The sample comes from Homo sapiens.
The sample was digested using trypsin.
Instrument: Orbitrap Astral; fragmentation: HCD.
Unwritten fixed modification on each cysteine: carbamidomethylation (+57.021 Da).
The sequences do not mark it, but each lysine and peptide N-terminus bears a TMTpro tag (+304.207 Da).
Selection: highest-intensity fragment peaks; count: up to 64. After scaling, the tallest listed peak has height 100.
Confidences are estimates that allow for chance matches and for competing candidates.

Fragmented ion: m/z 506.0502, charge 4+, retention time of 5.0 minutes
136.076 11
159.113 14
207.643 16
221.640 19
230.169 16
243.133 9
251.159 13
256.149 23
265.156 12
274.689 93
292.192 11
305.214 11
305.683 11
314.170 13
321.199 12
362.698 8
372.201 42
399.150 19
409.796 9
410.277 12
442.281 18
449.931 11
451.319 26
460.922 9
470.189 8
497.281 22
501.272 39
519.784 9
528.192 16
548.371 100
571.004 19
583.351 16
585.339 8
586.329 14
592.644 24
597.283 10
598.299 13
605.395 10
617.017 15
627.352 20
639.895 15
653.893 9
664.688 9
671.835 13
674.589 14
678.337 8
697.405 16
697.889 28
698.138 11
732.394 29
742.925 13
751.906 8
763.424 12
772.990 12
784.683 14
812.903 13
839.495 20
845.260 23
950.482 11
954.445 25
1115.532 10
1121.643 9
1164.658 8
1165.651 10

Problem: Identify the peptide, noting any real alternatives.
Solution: HSVDLIGRPFGSK
Estimated confidence: 99%

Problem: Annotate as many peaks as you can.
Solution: y1 (451.319) | y5 (839.495) | y8(2+) (583.351) | y9(2+) (639.895) | y10(2+) (697.405) | b1 (442.281) | b1(2+) (221.640) | b2(2+) (265.156) | b4(2+) (372.201) | b2-H2O(2+) (256.149) | b3-H2O(2+) (305.683) | b8-H2O (1164.658) | b8-NH3 (1165.651) | intact tag (305.214)